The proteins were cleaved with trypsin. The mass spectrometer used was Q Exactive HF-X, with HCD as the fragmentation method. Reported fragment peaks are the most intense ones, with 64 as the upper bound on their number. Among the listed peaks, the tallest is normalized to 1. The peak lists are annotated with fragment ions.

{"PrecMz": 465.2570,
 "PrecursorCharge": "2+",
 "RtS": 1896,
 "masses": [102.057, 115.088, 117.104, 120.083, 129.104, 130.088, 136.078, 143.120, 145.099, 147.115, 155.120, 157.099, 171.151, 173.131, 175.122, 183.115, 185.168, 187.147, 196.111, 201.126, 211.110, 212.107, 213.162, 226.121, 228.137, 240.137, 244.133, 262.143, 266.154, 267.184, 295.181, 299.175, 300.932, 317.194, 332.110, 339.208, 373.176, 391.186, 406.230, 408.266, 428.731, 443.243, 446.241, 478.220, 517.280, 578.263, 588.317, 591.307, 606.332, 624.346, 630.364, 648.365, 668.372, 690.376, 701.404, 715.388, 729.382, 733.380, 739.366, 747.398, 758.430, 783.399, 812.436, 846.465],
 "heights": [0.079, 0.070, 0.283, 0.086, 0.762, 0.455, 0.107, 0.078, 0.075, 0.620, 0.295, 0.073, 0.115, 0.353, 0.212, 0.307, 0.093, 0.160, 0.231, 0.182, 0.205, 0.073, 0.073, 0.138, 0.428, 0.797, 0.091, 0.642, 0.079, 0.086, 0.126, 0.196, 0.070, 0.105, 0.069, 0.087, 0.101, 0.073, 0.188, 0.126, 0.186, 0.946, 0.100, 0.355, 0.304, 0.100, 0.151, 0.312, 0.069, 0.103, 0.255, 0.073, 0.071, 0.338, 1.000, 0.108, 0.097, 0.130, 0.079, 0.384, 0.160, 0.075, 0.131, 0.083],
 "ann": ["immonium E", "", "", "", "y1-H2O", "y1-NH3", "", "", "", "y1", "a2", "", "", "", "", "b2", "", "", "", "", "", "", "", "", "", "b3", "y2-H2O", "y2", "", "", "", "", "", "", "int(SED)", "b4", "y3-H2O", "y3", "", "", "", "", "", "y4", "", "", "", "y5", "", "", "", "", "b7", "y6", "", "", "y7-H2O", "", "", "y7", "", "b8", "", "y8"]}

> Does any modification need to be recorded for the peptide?
Yes (dehydration on T1).

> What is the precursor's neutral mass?
The m/z less the proton mass (1.00728), all multiplied by 2, is 928.499 Da.

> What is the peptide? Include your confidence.
T(-18.01)VGVISEDK
Probability correct: 90%
Close rivals: none

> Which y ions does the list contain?
y1, y2, y3, y4, y5, y6, y7 and y8.

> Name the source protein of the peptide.
Aldehyde-alcohol dehydrogenase (adhE, A0AB35G039, Leuconostoc gelidum), residues 106 to 114.

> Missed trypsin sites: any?
Count: 0.

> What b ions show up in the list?
b2, b3, b4, b7 and b8.